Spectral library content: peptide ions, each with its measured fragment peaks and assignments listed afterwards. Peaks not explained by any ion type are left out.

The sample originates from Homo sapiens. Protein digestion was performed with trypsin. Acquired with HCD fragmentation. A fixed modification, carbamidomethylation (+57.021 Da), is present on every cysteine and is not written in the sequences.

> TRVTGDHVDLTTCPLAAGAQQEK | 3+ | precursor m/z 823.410
110.071 <27%> = immonium H;
129.066 <3%> = int. AG;
129.102 <6%> = y1-H2O;
133.043 <11%> = immonium C(cam);
147.112 <5%> = y1;
257.123 <5%> = int. QQ;
262.087 <4%> = int. TC;
282.181 <7%> = int. PLA;
384.192 <37%> = b7(2+);
433.728 <9%> = b8(2+);
491.240 <100%> = b9(2+);
506.774 <9%> = y10(2+);
515.241 <7%> = y4-NH3;
532.279 <4%> = y4;
547.781 <26%> = b10(2+);
589.301 <23%> = b11-H2O(2+);
598.309 <13%> = b11(2+);
603.307 <5%> = y5;
630.318 <30%> = b6;
639.828 <12%> = b12-H2O(2+);
660.330 <21%> = y6;
728.845 <7%> = b13(2+);
731.368 <21%> = y7;
767.378 <21%> = b7;
802.405 <29%> = y8;
833.909 <6%> = b15(2+);
866.446 <13%> = b8;
915.499 <9%> = y9;
981.471 <20%> = b9;
1012.539 <52%> = y10;
1094.551 <7%> = b10;
1172.582 <12%> = y11;
1195.596 <4%> = b11;
1273.629 <9%> = y12;
1374.660 <4%> = y13
Posterior probability: 0.99

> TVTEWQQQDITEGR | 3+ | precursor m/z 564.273
158.093 <7%> = y1-NH3;
159.091 <33%> = immonium W;
173.128 <100%> = a2;
175.119 <14%> = y1;
183.113 <5%> = b2-H2O;
201.123 <31%> = b2;
203.103 <10%> = int. TE-CO;
215.114 <6%> = y2-NH3;
231.098 <15%> = int. TE;
232.141 <34%> = y2;
284.164 <4%> = b3-H2O;
315.147 <10%> = int. WQ;
361.183 <10%> = y3;
372.155 <4%> = int. QQD;
413.205 <7%> = b4-H2O;
417.177 <5%> = int. TEW;
431.214 <5%> = b4;
462.230 <42%> = y4;
575.314 <34%> = y5;
690.343 <31%> = y6;
801.379 <7%> = y7-NH3
Posterior probability: 0.99

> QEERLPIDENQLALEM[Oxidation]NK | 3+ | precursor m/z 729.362
129.102 <70%> = y1-H2O;
147.113 <21%> = y1;
230.112 <18%> = a2;
261.157 <45%> = y2;
326.172 <23%> = int. PID;
408.192 <50%> = y3;
473.241 <27%> = y8-NH3(2+);
482.246 <49%> = b8-H2O(2+);
526.223 <50%> = b4-NH3;
537.238 <58%> = y4;
586.322 <27%> = y5-CH4SO;
603.791 <29%> = b10-H2O(2+);
604.290 <41%> = b10-NH3(2+);
628.339 <29%> = a5;
639.310 <59%> = b5-NH3;
650.320 <76%> = y5;
656.329 <36%> = b5;
668.319 <37%> = b11-NH3(2+);
721.351 <100%> = y6;
724.375 <40%> = b12-H2O(2+);
770.440 <28%> = y7-CH4SO;
834.433 <50%> = y7;
849.448 <60%> = b7-NH3;
866.456 <20%> = b7;
964.475 <41%> = b8-NH3;
981.503 <39%> = b8;
1110.554 <48%> = b9;
1224.571 <32%> = b10
Posterior probability: 0.99

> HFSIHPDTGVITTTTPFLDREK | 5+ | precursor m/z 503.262
110.071 <78%> = immonium H;
120.081 <30%> = immonium F;
129.102 <20%> = y1-H2O;
130.086 <29%> = y1-NH3;
147.113 <9%> = y1;
175.107 <16%> = int. TT-CO;
185.093 <28%> = int. TT-H2O;
201.124 <10%> = int. SI;
203.102 <16%> = int. TT;
217.135 <15%> = int. PF-CO;
235.107 <11%> = int. FS;
245.129 <11%> = int. PF;
257.141 <13%> = a2;
285.133 <17%> = b2;
371.157 <13%> = int. PDTG;
417.699 <25%> = b7(2+);
432.257 <16%> = y3;
452.748 <64%> = y7(2+);
467.234 <12%> = b4-H2O;
485.255 <17%> = b4;
487.728 <32%> = b9-H2O(2+);
494.266 <14%> = y8-H2O(2+);
496.733 <98%> = b9(2+);
546.267 <57%> = b10(2+);
547.278 <40%> = y4;
602.803 <12%> = b11(2+);
604.317 <13%> = y10(2+);
622.305 <36%> = b5;
660.367 <39%> = y5;
792.409 <35%> = y21(3+);
807.433 <47%> = y6;
904.486 <100%> = y7
Posterior probability: 0.99